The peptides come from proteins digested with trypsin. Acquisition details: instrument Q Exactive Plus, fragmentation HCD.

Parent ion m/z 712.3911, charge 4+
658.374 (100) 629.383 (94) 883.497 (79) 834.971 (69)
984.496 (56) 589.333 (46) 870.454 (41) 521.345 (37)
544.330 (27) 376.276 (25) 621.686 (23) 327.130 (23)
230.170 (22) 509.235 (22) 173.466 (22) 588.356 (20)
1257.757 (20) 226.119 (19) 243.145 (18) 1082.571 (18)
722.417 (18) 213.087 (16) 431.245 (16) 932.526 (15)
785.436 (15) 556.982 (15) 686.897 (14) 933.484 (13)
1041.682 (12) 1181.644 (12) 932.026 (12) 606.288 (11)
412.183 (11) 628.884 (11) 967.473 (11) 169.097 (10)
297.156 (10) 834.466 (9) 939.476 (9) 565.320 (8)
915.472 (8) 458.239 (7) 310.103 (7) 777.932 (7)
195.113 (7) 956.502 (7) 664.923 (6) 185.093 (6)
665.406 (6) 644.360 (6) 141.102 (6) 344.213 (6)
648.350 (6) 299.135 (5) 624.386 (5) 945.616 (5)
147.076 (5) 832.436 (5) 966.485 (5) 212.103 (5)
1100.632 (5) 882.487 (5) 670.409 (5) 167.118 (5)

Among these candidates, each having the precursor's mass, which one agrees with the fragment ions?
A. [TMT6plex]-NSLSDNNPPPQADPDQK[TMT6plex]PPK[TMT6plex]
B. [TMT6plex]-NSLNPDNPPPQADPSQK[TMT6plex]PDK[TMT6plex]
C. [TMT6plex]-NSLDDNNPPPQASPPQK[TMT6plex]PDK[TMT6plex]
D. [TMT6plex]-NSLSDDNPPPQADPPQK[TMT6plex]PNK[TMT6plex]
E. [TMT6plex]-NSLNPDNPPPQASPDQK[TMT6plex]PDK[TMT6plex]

Candidate B. Matched b and y ion counts: 4 for A, 19 for B, 6 for C, 4 for D and 17 for E.

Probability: 99%
Peak assignments: 376.276 y1 | 588.356 y3 | 945.616 y4 | 1257.757 y7 | 629.383 y7(2+) | 686.897 y8(2+) | 722.417 y9(2+) | 834.971 y11(2+) | 556.982 y11(3+) | 883.497 y12(2+) | 589.333 y12(3+) | 932.026 y13(2+) | 621.686 y13(3+) | 344.213 b1 | 431.245 b2 | 544.330 b3 | 658.374 b4 | 870.454 b6 | 984.496 b7 | 777.932 y10-NH3(2+) | 966.485 b7-H2O | 967.473 b7-NH3 | 956.502 a7 | 167.118 int(PP-CO) | 185.093 int(PS) | 195.113 int(PP) | 212.103 int(NP) | 213.087 int(PD) | 226.119 int(PQ) | 297.156 int(PQA) | 327.130 int(NPD) | 412.183 int(PQAD) | 509.235 int(PPQAD) | 606.288 int(PPPQAD) | 670.409 int(PSQK[TMT6plex]) | 882.487 int(PSQK[TMT6plex]PD) | 230.170 cleaved tag | 932.526 y13(2+)+i